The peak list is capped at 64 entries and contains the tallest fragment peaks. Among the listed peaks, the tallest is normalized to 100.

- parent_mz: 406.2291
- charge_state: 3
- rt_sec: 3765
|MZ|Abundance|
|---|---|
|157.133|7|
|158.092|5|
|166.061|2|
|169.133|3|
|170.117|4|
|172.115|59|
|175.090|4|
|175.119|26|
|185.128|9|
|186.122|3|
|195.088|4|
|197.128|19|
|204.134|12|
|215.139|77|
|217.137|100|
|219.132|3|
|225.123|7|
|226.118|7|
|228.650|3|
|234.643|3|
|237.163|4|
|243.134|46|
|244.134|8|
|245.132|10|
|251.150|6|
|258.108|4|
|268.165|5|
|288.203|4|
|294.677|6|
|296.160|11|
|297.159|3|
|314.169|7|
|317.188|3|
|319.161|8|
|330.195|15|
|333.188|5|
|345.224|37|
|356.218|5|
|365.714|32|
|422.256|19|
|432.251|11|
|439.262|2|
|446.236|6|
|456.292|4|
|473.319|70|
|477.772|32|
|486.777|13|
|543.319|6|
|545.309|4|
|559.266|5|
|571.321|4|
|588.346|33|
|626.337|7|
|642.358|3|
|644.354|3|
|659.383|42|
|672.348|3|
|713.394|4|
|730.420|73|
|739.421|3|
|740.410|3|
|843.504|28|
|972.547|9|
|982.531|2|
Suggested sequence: MIELAADKGIR (0.99)
PTMs: none
Formula: C52H93N15O16S
Calculated monoisotopic mass: 1215.6645 Da
Share of listed intensity explained: 79%
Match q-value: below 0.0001
Taxon: Ruegeria pomeroyi
Neutral mass: 1215.665 Da
Stretches of unproven order: none
Labelled peaks: y1 +R = 175.12 | y2 +I = 288.20 | y3 +G = 345.22 | y4 +K = 473.32 | y4(2+) = 237.16 | y5 +D = 588.35 | y5(2+) = 294.68 | y6 +A = 659.38 | y6(2+) = 330.20 | y7 +A = 730.42 | y7(2+) = 365.71 | y8 +L = 843.50 | y8(2+) = 422.26 | y9 +E = 972.55 | y9(2+) = 486.78 | y10(2+) +I = 543.32 | b2 +MI = 245.13 | y1-NH3 = 158.09 | y4-NH3 = 456.29 | y4-NH3(2+) = 228.65 | y5-NH3 = 571.32 | y6-NH3 = 642.36 | y7-NH3 = 713.39 | y9-H2O(2+) = 477.77 | a2 = 217.14 | int. LA-CO = 157.13 | int. LA = 185.13 | int. KG = 186.12 | int. IE-CO = 215.14 | int. IE-H2O = 225.12 | int. IE = 243.13 | int. AAD = 258.11 | int. ELA-H2O = 296.16 | int. ELA = 314.17 | int. IEL = 356.22

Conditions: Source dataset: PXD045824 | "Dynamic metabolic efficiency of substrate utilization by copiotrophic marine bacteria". Organisms in this study: Alteromonas macleodii and Ruegeria pomeroyi DSS-3. Conditions of this sample: strain: DSS-3; material: cells; medium: glucose + acetate. Protease for the digest: trypsin. The data come from Orbitrap Fusion.